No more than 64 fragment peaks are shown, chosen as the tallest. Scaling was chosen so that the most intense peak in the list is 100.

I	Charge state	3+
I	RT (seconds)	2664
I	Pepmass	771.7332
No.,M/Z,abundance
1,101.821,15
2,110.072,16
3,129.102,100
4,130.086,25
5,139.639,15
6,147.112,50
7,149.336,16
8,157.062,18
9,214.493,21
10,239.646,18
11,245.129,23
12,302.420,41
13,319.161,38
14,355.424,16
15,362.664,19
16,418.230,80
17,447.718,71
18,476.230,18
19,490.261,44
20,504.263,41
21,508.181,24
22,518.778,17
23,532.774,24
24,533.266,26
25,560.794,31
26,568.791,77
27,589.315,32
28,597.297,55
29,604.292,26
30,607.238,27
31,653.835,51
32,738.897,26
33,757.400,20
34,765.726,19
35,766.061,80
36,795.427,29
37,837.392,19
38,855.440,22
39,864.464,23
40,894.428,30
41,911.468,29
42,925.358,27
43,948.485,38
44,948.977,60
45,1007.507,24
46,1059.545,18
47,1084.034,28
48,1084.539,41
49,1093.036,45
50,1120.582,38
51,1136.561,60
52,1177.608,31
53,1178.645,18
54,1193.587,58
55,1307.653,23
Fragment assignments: y1+ +K (147.11); y3+ +GD (319.16); y4+ +V (418.23); y5+ +D (533.27); y6+ +A (604.29); y8+ +LH(+57.02) (911.47); y10+ +PQ (1136.56); y10++ (568.79); y11+ +G (1193.59); y11++ (597.30); y12++ +L (653.84); y14++ +GI (738.90); y15++ +L (795.43); y20++ (1093.04); b6++ (362.66); b8+ +LG (894.43); b8++ (447.72); b9+ +I (1007.51); b9++ (504.26); b10+ +L (1120.58); b10++ (560.79); b11+ +G (1177.61); b11++ (589.32); b15++ (855.44); b17++ +AD (948.49); b20++ +VGD (1084.03); y1-H2O+ (129.10); y1-NH3+ (130.09); y20-NH3++ (1084.54); prec-H2O+++ (765.73); prec-NH3+++ (766.06); Imm-H (110.07)
Assignment: KAEEEHLGILGPQLH(+57.02)ADVGDK
Probability: 70%
Competing matches: none in contention
Measured neutral mass: 2312.178 Da

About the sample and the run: Sample origin: Homo sapiens. Sample details: material: synovial fluid; clinical group: knee osteoarthritis. The digestion used trypsin. Acquired on Q Exactive HF-X with HCD.